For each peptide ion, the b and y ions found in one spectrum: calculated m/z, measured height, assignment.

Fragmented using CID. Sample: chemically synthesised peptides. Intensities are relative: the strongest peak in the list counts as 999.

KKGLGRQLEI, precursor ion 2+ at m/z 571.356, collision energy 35
242.666 50 b5²⁺
257.197 70 b2
261.145 70 y2
329.698 40 y5²⁺
384.746 20 b7²⁺
427.303 60 b4
441.288 200 b8²⁺
443.261 30 y8²⁺
484.324 60 b5
502.287 120 y4
505.809 639 b9²⁺
507.309 999 y9²⁺
640.425 30 b6
658.388 60 y5
715.410 120 y6
768.484 10 b7
828.494 50 y7
881.568 40 b8
885.515 589 y8
1013.610 100 y9

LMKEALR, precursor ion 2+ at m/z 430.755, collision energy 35
175.119 80 y1
245.132 90 b2
288.203 40 y2
308.692 689 y5²⁺
359.240 190 y3
373.227 450 b3
374.213 599 y6²⁺
488.283 679 y4
502.269 80 b4
573.307 20 b5
616.378 999 y5
686.391 40 b6
747.418 130 y6

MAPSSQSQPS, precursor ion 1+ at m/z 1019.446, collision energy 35
602.260 30 b6
633.284 30 y6
689.292 20 b7
817.351 999 b8
914.404 80 b9

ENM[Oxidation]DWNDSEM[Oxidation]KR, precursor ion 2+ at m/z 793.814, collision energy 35
450.249 187 y3
506.155 187 b4
541.240 437 y8²⁺
579.292 62 y4
666.324 999 y5
672.271 187 y10²⁺
729.293 624 y11²⁺
781.351 250 y6
895.394 375 y7
921.304 312 b7
1081.473 687 y8
1196.500 125 y9

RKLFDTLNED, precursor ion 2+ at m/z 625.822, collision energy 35
263.087 40 y2
285.203 30 b2
377.130 90 y3
381.219 30 b6²⁺
398.287 80 b3
437.761 50 b7²⁺
490.214 60 y4
494.782 100 b8²⁺
545.356 310 b4
547.772 70 y9²⁺
559.304 999 b9²⁺
591.262 160 y5
660.383 300 b5
706.289 50 y6
761.430 110 b6
853.357 50 y7
874.515 450 b7
966.441 20 y8
988.557 200 b8

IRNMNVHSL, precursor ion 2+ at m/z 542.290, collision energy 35
219.134 40 y2
270.192 10 b2
356.193 130 y3
364.697 20 b6²⁺
384.235 20 b3
433.227 679 b7²⁺
455.261 60 y4
476.743 999 b8²⁺
485.748 350 y8²⁺
515.276 70 b4
629.319 60 b5
700.345 50 y6
728.387 410 b6
814.388 30 y7
865.446 80 b7
952.478 20 b8

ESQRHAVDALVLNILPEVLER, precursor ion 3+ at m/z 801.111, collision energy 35
417.246 20 y3
462.220 20 b8²⁺
497.739 70 b9²⁺
516.314 20 y4
554.281 170 b10²⁺
603.815 240 b11²⁺
645.357 20 y5
660.357 300 b12²⁺
709.338 20 b6
717.378 380 b13²⁺
739.951 20 y13²⁺
742.409 649 y6
773.920 999 b14²⁺
808.406 30 b7
830.462 919 b15²⁺
855.493 440 y7
923.433 20 b8
943.510 20 b17²⁺
968.578 110 y8
993.044 30 b18²⁺
1049.586 40 b19²⁺
1082.620 170 y9
1107.554 10 b10
1114.108 20 b20²⁺
1195.704 70 y10
1206.623 30 b11
1294.773 20 y11

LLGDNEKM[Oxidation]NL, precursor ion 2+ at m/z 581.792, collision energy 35
227.175 200 b2
246.145 60 y2
284.197 30 b3
393.180 90 y3
399.224 130 b4
468.708 100 y8²⁺
513.267 40 b5
516.245 679 b9²⁺
521.275 110 y4
525.250 350 y9²⁺
642.309 130 b6
650.318 70 y5
764.361 150 y6
770.404 60 b7
879.388 50 y7
917.440 140 b8
936.409 999 y8
1031.483 50 b9
1049.493 20 y9

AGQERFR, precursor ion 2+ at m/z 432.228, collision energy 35
129.066 126 b2
175.119 999 y1
257.124 190 b3
271.638 51 b5²⁺
304.169 202 y4²⁺
322.187 721 y2
345.172 25 b6²⁺
368.198 291 y5²⁺
386.167 278 b4
396.709 417 y6²⁺
478.288 468 y3
542.268 480 b5
607.331 89 y4
689.337 531 b6

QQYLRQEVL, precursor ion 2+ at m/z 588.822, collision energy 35
231.170 57 y2
257.124 29 b2
460.764 29 y7²⁺
473.741 143 b7²⁺
488.271 86 y4
523.275 999 b8²⁺
524.793 114 y8²⁺
644.373 200 y5
757.457 86 y6
920.520 143 y7
946.474 57 b7